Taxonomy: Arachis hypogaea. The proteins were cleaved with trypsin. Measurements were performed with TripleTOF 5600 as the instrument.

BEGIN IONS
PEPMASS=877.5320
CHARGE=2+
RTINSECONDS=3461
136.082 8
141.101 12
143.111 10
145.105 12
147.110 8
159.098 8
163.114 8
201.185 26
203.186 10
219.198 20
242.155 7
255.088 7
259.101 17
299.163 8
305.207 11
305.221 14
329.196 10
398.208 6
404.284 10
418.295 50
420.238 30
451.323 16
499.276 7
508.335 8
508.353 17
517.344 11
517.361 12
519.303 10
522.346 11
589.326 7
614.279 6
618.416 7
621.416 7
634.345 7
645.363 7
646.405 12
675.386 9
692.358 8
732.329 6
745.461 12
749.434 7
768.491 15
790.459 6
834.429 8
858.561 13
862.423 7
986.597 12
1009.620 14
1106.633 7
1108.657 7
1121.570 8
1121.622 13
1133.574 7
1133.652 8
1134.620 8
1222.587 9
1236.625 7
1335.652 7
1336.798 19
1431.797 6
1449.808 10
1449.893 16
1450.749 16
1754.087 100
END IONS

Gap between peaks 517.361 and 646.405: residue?
Gap: 129.044 | Match: glutamate (E) | Residue mass: 129.043

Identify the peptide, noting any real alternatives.
(itraq8)-IVEVLQFIGK(itraq8)
Estimated confidence: 0.99
Competing matches: n/a

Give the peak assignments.
  418.30 b1
  451.32 y1
  508.34 y2
  517.36 b2
  618.42 a3
  621.42 y3
  646.41 b3
  745.46 b4
  768.49 y4
  858.56 b5
  986.60 b6
  1009.62 y6
  1336.80 y9
  1754.09 prec

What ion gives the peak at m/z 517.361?
The ion observed at m/z 517.361 is b2. It represents the first 2 residues (IV), charge 1+.

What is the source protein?
AAA+ ATPase domain-containing protein (Ahy_B10g106119, A0A444X9T1), residues 194 to 203.

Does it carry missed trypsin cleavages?
Zero missed sites.

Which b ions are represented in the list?
b1, b2, b3, b4, b5 and b6.